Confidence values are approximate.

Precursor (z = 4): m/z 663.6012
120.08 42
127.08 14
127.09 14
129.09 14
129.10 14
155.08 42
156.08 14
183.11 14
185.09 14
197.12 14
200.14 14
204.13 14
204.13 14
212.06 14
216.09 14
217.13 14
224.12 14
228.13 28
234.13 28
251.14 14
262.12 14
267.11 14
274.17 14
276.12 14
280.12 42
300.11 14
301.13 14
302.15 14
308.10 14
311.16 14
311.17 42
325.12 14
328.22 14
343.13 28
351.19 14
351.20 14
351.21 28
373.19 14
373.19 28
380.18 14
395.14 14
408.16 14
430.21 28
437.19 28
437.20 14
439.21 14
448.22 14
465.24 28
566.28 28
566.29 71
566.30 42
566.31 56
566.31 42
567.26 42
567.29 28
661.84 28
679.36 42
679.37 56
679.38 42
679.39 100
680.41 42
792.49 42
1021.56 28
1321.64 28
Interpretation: GPFQNLVEHLADPVNNNILTNFGK 90%
PTMs: none
Elemental formula: C119H183N33O36
Calculated monoisotopic mass: 2650.3503 Da
Precursor mass error: +9.5 ppm
Intensity explained: 23%
Backbone bonds with an ion: 8 of 23
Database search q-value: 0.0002
Source protein: Chlorophyll a-b binding protein, chloroplastic (LhcI-2, Q75VY9)
Residues: 241-264
Organism: Chlamydomonas reinhardtii
Precursor neutral mass: 2650.376 Da
Stretches of unproven order: G1-P2, F3-Q4, N5-D12, P13-I18, G23-K24
Explained peaks:
| m/z | ion |
|---|---|
| 120.08 | imm(F) |
| 127.09 | a2 |
| 129.10 | y1-H2O |
| 155.08 | b2 |
| 204.13 | y2 |
| 343.13 | internal NNN |
| 351.20 | y3 |
| 430.21 | b4 |
| 448.22 | y4-NH3 |
| 465.24 | y4 |
| 566.29 | y5 |
| 679.38 | y6 |
| 1321.64 | b12 |

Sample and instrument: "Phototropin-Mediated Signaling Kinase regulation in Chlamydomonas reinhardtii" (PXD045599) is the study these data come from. The biological material was derived from Chlamydomonas reinhardtii. Protease for the digest: trypsin. The mass spectrometer used for acquisition was TripleTOF 5600.